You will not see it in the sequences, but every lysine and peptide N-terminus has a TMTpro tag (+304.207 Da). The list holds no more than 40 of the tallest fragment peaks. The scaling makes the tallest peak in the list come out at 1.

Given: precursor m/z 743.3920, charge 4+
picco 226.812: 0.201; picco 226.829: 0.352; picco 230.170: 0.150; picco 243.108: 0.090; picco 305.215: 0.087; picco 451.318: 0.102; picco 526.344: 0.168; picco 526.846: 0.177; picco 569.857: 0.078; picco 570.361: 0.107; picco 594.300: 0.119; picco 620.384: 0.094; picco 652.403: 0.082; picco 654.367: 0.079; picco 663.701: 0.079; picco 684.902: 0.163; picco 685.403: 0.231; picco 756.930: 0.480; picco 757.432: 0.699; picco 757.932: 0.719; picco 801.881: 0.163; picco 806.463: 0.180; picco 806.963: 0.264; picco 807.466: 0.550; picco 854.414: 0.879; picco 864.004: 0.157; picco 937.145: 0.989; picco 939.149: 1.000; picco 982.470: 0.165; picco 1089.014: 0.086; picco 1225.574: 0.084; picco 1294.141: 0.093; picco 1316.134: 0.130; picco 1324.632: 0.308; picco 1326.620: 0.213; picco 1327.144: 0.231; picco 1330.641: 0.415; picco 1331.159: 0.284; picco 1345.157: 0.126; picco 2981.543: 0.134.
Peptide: none found
Measured neutral mass: 2969.539 Da

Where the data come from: For digestion, trypsin was used. MS used: Orbitrap Fusion Lumos.